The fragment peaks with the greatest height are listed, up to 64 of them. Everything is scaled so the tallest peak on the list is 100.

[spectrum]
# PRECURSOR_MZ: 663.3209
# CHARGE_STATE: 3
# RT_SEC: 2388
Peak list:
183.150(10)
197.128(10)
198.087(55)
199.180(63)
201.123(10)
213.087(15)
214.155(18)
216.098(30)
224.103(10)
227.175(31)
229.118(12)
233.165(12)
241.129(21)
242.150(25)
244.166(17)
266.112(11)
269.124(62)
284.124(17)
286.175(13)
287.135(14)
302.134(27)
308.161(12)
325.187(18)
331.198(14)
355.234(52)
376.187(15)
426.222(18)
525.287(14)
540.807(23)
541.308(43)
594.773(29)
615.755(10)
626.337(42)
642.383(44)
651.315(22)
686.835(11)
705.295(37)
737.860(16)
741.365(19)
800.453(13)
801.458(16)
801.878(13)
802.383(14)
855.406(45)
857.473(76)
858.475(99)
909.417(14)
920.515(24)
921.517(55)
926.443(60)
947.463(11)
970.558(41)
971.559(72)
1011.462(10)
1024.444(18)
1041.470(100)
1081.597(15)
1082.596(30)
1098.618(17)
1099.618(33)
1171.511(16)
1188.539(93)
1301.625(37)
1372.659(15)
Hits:
#1 GASAVETALFDANDTVNHR [confident, 99%]
Elemental formula: C83H130N26O31 | Monoisotopic mass: 1986.9395 Da | Error: +0.7 ppm | Intensity explained: 44% | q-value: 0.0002 | From protein: Oxidoreductase, short-chain dehydrogenase/reductase family (CT0169, Q8KG01) | Location: 49-67 | Species: Chlorobaculum tepidum
What each peak is: 1041.470 y9, 1188.539 y10, 269.124 b4-H2O, 926.443 y8, 198.087 b3-H2O, 855.406 y7, 626.337 y5, 1301.625 y11, 216.098 b3, 594.773 y10++, 302.134 internal ETA, 651.315 y11++, 741.365 y6, 426.222 y3, 1024.444 y9-NH3, 284.124 internal ETA-H2O, 1171.511 y10-NH3, 1372.659 y12, 376.187 internal LFD, 287.135 b4, 802.383 y14++ 13C, 525.287 y4, 909.417 y8-NH3, 286.175 internal TAL, 801.878 y14++, 686.835 y12++

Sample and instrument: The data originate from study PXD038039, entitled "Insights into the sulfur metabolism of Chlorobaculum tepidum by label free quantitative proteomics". The sample was prepared from Chlorobaculum tepidum TLS. Recorded for this sample: material: extracellular sulfur globules; time: 40 hours post incubation. The digest was prepared with trypsin. Method used for fragmentation: HCD.